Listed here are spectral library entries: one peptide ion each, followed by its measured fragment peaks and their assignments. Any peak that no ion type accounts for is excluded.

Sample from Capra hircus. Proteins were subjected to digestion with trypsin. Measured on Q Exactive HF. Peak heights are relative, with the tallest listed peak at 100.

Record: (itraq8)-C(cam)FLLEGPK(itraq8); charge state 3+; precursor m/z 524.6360
102.055 20 immonium E
127.087 21 int GP-CO
133.043 6 immonium C(cam)
155.082 7 int GP
274.687 49 y2++
305.209 19 whole tag
437.247 11 a1
451.315 65 y1
465.240 90 b1
548.369 25 y2
584.313 38 a2
605.389 20 y3
612.308 100 b2
697.398 15 a3
716.422 6 y4-H2O
725.393 53 b3
734.427 7 y4
838.480 9 b4
Conf.: 99%

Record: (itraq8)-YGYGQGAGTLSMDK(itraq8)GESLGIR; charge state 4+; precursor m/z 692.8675
101.071 34 immonium Q
136.076 100 immonium Y
175.119 32 y1
186.087 22 int GAG
468.272 50 b1
525.293 86 b2
545.343 30 y5
688.356 36 b3
705.397 19 y10++
731.400 33 y7
745.377 21 b4
748.907 23 y11++
873.438 18 b5
930.452 18 b6
Conf.: 99%